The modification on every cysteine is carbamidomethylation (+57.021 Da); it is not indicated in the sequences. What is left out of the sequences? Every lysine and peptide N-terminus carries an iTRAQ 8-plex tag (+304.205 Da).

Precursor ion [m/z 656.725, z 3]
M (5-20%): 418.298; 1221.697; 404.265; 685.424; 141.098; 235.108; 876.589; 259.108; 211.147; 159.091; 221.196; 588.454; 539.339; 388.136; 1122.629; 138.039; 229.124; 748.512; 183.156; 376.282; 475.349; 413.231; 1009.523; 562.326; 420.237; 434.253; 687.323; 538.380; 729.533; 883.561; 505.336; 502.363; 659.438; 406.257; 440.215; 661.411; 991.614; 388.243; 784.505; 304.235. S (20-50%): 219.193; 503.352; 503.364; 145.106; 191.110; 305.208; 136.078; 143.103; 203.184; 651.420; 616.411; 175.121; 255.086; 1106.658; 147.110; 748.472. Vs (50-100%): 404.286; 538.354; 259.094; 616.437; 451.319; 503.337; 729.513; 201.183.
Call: VVLLFDDNPLSK
Posterior probability: 0.99
Modified residues: only the fixed ones
Formula: C77[13C]14H150N20[15N]2O25
Cleavages seen: 9 of 11
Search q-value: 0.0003
Precursor neutral mass: 1967.153 Da
Stretches of unproven order: N8-L10
Marked peaks: a1 at 376.282; b1 at 404.286; internal DNPL at 440.215; y1 at 451.319; a2 at 475.349; b2 at 503.352; y2 at 538.354; b3 at 616.437; b4 at 729.513; b5 at 876.589; b6 at 991.614; b7 at 1106.658

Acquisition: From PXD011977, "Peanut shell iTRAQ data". Organism: Arachis hypogaea. Experimental condition: run type: fraction series; material: shell; extract: high-pH reversed-phase peptide fraction; itraq channels: mixed treatment conditions. Proteolysis was carried out with trypsin. The instrument was TripleTOF 5600.